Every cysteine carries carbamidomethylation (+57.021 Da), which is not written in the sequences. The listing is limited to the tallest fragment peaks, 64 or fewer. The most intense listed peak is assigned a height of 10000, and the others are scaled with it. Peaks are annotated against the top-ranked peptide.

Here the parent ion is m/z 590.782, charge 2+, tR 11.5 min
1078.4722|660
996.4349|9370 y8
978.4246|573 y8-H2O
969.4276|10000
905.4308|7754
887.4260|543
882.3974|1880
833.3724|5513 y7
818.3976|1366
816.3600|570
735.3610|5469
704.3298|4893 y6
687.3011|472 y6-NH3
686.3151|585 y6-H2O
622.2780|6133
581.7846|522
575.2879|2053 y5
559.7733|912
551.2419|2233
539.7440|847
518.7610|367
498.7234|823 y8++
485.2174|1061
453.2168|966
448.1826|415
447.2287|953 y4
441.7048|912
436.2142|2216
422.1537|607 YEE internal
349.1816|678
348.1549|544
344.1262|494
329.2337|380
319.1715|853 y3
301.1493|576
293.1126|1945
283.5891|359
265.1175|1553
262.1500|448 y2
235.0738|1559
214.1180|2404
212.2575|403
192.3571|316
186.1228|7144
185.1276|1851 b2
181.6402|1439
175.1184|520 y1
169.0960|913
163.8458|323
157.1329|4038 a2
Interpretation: AIYEEQQGSR 0.99
Mods: none; Molecular formula: C49H77N15O19; Matched intensity: 34%; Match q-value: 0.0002; Order not fixed by the main ion series: A1-I2

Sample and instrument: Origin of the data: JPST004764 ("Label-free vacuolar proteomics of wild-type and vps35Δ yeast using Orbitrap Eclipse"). This one is from Saccharomyces cerevisiae. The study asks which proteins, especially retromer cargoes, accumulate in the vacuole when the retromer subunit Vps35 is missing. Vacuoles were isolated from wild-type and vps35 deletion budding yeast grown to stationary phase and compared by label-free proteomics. The sample: strain: BY4741; material: isolated vacuoles; genotype: wild type; time: stationary phase. enzyme=trypsin. Spectra were recorded on Orbitrap Eclipse using HCD fragmentation.